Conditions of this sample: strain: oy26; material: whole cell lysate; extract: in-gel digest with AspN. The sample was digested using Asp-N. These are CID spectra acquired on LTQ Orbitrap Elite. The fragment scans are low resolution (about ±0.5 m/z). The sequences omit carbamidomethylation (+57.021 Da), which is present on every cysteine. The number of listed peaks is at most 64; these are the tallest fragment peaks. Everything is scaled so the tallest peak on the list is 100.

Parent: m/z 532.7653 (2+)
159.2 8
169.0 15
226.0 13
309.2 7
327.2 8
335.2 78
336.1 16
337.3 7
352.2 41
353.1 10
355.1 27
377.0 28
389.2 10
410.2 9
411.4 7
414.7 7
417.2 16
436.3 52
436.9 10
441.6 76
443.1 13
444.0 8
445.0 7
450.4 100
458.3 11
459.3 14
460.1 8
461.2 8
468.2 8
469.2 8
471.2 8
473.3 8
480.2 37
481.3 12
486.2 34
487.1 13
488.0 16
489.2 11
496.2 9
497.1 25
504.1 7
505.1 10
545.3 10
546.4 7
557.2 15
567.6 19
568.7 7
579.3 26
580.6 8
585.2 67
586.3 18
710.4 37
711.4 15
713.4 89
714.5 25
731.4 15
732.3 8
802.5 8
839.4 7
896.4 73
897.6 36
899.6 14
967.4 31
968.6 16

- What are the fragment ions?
  y(2)+ +WF at 352.2; y(3)+ +K at 480.2; y(4)+ +V at 579.3; y(5)+ +M at 710.4; y(6)+ +E at 839.4; y(7)+ +G at 896.4; y(8)+ +A at 967.4; b(2)+ +PA at 169.0; b(3)+ +G at 226.0; b(4)+ +E at 355.1; b(5)+ +M at 486.2; b(6)+ +V at 585.2; b(7)+ +K at 713.4; b(8)+ +W at 899.6; b(8)++ at 450.4; b(5)-H2O+ at 468.2; Imm-W at 159.2; y(2)+ isotope at 353.1; y(3)+ isotope at 481.3; b(5)+ isotope at 487.1; b(6)+ isotope at 586.3; y(5)+ isotope at 711.4; b(7)+ isotope at 714.5; y(7)+ isotope at 897.6; y(8)+ isotope at 968.6

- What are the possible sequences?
  PAGEMVKWF - near certain

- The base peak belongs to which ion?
  The identity of the m/z 450.4 peak is b(8)++: the first 8 residues (PAGEMVKW), charge 2+.

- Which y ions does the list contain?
  y2, y3, y4, y5, y6, y7 and y8.

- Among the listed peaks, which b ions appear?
  b2, b3, b4, b5, b6, b7 and b8.

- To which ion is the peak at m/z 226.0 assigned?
  The ion at m/z 226.0 is b(3)+, corresponding to the first 3 residues (PAG), charge 1+.